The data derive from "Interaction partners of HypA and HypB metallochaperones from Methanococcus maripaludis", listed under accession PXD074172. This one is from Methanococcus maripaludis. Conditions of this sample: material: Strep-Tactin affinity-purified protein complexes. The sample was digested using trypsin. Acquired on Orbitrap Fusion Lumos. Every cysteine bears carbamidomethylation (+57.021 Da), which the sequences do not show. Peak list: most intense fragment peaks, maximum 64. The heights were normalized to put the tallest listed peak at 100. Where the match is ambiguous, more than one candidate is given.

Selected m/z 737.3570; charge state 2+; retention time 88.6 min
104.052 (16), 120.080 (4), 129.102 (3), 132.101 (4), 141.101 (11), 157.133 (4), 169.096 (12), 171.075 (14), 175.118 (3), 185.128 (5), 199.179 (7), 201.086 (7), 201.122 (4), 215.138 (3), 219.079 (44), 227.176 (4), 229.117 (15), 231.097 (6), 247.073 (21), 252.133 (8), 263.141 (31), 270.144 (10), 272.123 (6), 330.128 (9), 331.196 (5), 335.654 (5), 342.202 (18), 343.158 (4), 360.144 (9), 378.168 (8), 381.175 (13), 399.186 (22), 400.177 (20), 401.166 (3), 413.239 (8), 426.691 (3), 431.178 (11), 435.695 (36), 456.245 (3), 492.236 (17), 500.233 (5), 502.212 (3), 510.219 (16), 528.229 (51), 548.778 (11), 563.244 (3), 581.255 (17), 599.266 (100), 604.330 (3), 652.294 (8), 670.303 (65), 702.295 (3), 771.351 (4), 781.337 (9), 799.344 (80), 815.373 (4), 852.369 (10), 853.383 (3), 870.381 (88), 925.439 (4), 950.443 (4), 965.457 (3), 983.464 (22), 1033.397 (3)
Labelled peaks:
132.101  y1 +L
263.141  y2 +M
378.168  y3 +D
604.330  y5 +LI
169.096  b2 +[Delta:H(2)C(2)]-AA
270.144  b3 +T
399.186  b4 +E
528.229  b5 +E
599.266  b6 +A
670.303  b7 +A
799.344  b8 +E
870.381  b9 +A
983.464  b10 +L
252.133  b3-H2O
381.175  b4-H2O
510.219  b5-H2O
581.255  b6-H2O
652.294  b7-H2O
781.337  b8-H2O
852.369  b9-H2O
965.457  b10-H2O
141.101  a2
500.233  a5
771.351  a8
157.133  internal-AL-CO
185.128  internal-AL
199.179  internal-LI-CO
201.086  internal-EA
201.122  internal-ID-CO
219.079  internal-DM-CO
227.176  internal-LI
229.117  internal-ID
231.097  internal-TE
247.073  internal-DM
272.123  internal-EAA
330.128  internal-EEA
342.202  internal-LID
343.158  internal-AAEA
401.166  internal-EEAA
413.239  internal-ALID
431.178  internal-ATEE
104.052  imm(M)
Ranking:
1) [Delta:H(2)C(2)]-AATEEAAEALIDML [good, 85%]
Modifications: an acetaldehyde adduct on the N-terminus; Mass error: -5.0 ppm; Backbone bonds with an ion: 12 of 13; Precursor neutral mass: 1472.699 Da; Order not fixed by the main ion series: A1-A2